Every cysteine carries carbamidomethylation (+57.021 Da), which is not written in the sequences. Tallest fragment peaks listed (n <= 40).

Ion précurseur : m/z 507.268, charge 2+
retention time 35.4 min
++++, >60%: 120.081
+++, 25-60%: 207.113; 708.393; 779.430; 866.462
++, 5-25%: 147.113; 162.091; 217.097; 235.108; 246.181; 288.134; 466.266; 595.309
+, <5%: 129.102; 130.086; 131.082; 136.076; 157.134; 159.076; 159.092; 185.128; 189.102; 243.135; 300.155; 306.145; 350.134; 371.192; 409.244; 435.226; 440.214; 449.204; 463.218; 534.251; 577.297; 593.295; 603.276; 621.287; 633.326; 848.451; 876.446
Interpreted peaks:
| m/z | ion |
|---|---|
| 120.08 | immonium F |
| 779.43 | y7 |
| 866.46 | y8 |
| 207.11 | a2 |
| 708.39 | y6 |
| 595.31 | y5 |
| 217.10 | b2-18 |
| 466.27 | y4 |
| 235.11 | b2 |
| 288.13 | b3-18 |
| 246.18 | y2 |
| 147.11 | y1 |
| 306.15 | b3 |
| 350.13 | internal EGY |
| 848.45 | y8-18 |
| 409.24 | y3 |
| 157.13 | internal AL-28 |
| 577.30 | y5-18 |
| 185.13 | internal AL |
| 130.09 | y1-17 |
| 129.10 | y1-18 |
| 463.22 | internal LEGY |
| 371.19 | internal ALEG |
| 449.20 | internal EGYV |
| 300.16 | internal LEG |
| 131.08 | internal SA-28 |
| 136.08 | immonium Y |
| 159.08 | internal SA |
| 243.14 | internal LE |
Potential peptides:
* FSALEGYVK (prob. 0.99)
Intensity explained: 93%
Bonds covered: 8 of 8
Neutral mass: 1012.521 Da

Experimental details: Sample conditions: run type: standard. Dissociation method: HCD. Origin: chemical peptide synthesis.